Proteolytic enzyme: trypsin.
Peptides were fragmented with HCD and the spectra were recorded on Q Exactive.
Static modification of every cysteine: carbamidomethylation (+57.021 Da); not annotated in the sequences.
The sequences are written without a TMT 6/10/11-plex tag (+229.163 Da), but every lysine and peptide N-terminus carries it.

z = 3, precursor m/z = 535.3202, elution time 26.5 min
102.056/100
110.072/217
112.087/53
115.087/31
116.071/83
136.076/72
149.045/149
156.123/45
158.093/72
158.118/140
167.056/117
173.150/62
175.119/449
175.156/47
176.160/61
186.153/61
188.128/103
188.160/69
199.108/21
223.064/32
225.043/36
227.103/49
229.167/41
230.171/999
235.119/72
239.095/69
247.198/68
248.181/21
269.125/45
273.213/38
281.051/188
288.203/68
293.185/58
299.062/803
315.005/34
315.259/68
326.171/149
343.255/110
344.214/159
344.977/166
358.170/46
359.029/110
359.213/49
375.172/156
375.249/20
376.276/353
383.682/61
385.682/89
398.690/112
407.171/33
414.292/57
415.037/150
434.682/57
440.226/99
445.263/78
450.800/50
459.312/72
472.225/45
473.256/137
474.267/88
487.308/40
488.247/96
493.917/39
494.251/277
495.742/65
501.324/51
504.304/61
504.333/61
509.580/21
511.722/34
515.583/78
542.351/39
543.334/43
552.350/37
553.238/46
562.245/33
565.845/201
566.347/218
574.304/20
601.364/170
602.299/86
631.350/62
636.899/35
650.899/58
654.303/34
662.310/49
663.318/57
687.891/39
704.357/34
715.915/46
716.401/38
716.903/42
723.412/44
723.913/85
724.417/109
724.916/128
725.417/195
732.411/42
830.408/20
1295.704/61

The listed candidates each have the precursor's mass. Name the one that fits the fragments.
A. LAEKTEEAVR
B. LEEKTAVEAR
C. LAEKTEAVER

Choose C, LAEKTEAVER.

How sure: very high
Interpreted peaks:
| m/z | ion |
|---|---|
| 175.12 | y1 |
| 474.27 | y4 |
| 704.36 | y6 |
| 631.35 | y9++ |
| 343.26 | b1 |
| 414.29 | b2 |
| 543.33 | b3 |
| 450.80 | b4++ |
| 501.32 | b5++ |
| 565.85 | b6++ |
| 601.36 | b7++ |
| 650.90 | b8++ |
| 158.09 | y1-NH3 |
| 315.26 | a1 |
| 102.06 | immonium E |
| 112.09 | immonium R-NH3 |
| 230.17 | whole tag |
| 566.35 | b6++ M+1 |